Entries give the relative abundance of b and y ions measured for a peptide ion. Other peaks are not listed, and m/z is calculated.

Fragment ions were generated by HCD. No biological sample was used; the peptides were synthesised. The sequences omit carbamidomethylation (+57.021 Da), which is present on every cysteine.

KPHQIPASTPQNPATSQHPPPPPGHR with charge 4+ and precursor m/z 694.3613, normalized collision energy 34
[175.12, 9%] [y1]
[226.15, 12%] [b2]
[282.16, 1%] [y5²⁺]
[302.68, 3%] [b5²⁺]
[330.68, 9%] [y6²⁺]
[331.18, 3%] [y9³⁺]
[351.21, 4%] [b6²⁺]
[363.21, 3%] [b3]
[379.21, 23%] [y7²⁺]
[386.73, 6%] [b7²⁺]
[427.74, 36%] [y8²⁺]
[430.24, 3%] [b8²⁺]
[466.25, 4%] [b13³⁺]
[466.25, 4%] [y4]
[480.77, 2%] [b9²⁺]
[491.27, 4%] [b4]
[492.59, 3%] [y14³⁺]
[496.26, 2%] [y9²⁺]
[563.30, 9%] [y5]
[593.32, 3%] [b11²⁺]
[595.31, 2%] [b17³⁺]
[603.81, 3%] [y11²⁺]
[604.36, 26%] [b5]
[605.64, 12%] [y17³⁺]
[650.34, 4%] [b12²⁺]
[654.33, 6%] [y12²⁺]
[660.36, 18%] [y6]
[689.85, 7%] [y13²⁺]
[738.38, 59%] [y14²⁺]
[757.41, 30%] [y7]
[770.40, 2%] [b22³⁺]
[772.45, 9%] [b7]
[795.40, 27%] [y15²⁺]
[854.46, 100%] [y8]
[859.48, 6%] [b8]
[907.96, 29%] [y17²⁺]
[960.53, 34%] [b9]
[991.52, 11%] [y9]
[1086.04, 2%] [y21²⁺]
[1119.58, 2%] [y10]
[1185.64, 4%] [b11]
[1206.61, 3%] [y23²⁺]
[1206.61, 3%] [y11]
[1299.68, 3%] [b12]
[1300.66, 2%] [b25²⁺]
[1307.66, 2%] [y12]
[1475.75, 2%] [y14]

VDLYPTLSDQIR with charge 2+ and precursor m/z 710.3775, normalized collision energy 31
[175.12, 7%] [y1]
[215.10, 13%] [b2]
[288.20, 19%] [y2]
[328.19, 37%] [b3]
[416.26, 6%] [y3]
[465.26, 17%] [y8²⁺]
[491.25, 1%] [b4]
[531.29, 2%] [y4]
[546.79, 5%] [y9²⁺]
[618.32, 9%] [y5]
[731.40, 6%] [y6]
[832.45, 9%] [y7]
[929.51, 100%] [y8]
[1092.57, 8%] [y9]
[1205.65, 2%] [y10]

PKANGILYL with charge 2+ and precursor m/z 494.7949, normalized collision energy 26
[132.10, 26%] [y1]
[226.15, 5%] [b2]
[295.17, 69%] [y2]
[297.19, 2%] [b3]
[347.72, 3%] [b7²⁺]
[408.25, 5%] [y3]
[411.24, 2%] [b4]
[429.25, 5%] [b8²⁺]
[468.26, 2%] [b5]
[581.34, 32%] [b6]
[694.42, 100%] [b7]
[857.49, 41%] [b8]
[891.53, 2%] [y8]

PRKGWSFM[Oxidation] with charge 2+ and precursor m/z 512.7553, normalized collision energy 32
[166.05, 100%] [y1]
[254.16, 11%] [b2]
[313.12, 23%] [y2]
[313.18, 3%] [b5²⁺]
[356.70, 5%] [b6²⁺]
[382.26, 5%] [b3]
[400.15, 3%] [y3]
[430.23, 27%] [b7²⁺]
[439.28, 3%] [b4]
[625.36, 22%] [b5]
[712.39, 23%] [b6]
[771.35, 4%] [y6]
[859.46, 32%] [b7]
[927.45, 3%] [y7]

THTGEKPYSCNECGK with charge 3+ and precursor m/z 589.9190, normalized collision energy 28
[147.11, 4%] [y1]
[204.13, 4%] [y2]
[239.11, 51%] [b2]
[340.16, 7%] [b3]
[364.16, 5%] [y3]
[526.23, 4%] [b5]
[557.72, 11%] [y9²⁺]
[607.25, 4%] [y5]
[621.77, 5%] [y10²⁺]
[654.32, 4%] [b6]
[702.80, 2%] [b12²⁺]
[714.80, 23%] [y12²⁺]
[765.32, 100%] [y13²⁺]
[767.28, 4%] [y6]
[811.32, 4%] [b14²⁺]
[854.31, 11%] [y7]
[1017.38, 4%] [y8]
[1114.43, 18%] [y9]

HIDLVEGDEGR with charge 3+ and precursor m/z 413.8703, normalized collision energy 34
[175.12, 49%] [y1]
[181.10, 2%] [y3²⁺]
[232.14, 58%] [y2]
[238.61, 2%] [y4²⁺]
[251.15, 43%] [b2]
[361.18, 85%] [y3]
[366.18, 99%] [b3]
[476.21, 19%] [y4]
[479.26, 100%] [b4]
[533.23, 74%] [y5]
[578.33, 19%] [b5]
[662.27, 56%] [y6]

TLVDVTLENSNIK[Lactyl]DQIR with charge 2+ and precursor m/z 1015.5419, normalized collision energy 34
[175.12, 69%] [y1]
[215.14, 14%] [b2]
[314.21, 10%] [b3]
[429.23, 100%] [b4]
[528.30, 6%] [b5]
[629.35, 58%] [b6]
[731.40, 10%] [y5]
[742.43, 31%] [b7]
[871.48, 11%] [b8]

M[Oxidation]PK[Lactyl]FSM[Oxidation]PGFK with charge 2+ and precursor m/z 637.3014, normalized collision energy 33
[147.11, 31%] [y1]
[245.10, 6%] [b2]
[294.18, 18%] [y2]
[351.20, 10%] [y3]
[445.21, 20%] [b3]
[448.26, 100%] [y4]
[515.26, 7%] [y8²⁺]
[563.78, 42%] [y9²⁺]
[592.28, 8%] [b4]
[595.29, 12%] [y5]
[679.31, 4%] [b5]
[682.32, 40%] [y6]
[826.35, 6%] [b6]
[829.39, 67%] [y7]
[1029.51, 19%] [y8]
[1126.56, 13%] [y9]